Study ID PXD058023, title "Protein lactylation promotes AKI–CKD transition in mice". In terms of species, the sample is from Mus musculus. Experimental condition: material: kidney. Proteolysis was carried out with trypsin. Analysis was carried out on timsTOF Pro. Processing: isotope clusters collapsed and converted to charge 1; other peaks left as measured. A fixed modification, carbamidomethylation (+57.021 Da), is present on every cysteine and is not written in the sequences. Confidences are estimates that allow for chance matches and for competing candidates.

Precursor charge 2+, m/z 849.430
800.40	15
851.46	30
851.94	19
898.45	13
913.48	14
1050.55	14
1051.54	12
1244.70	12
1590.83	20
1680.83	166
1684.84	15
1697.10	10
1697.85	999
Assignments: y7 = 800.40, y8 +L = 913.48, y9 +H = 1050.55, b7 = 898.45, parent = 1697.85
Proposed sequence: QMQLFHLSVSSQHR
Reliability: possible
Measured neutral mass: 1696.845 Da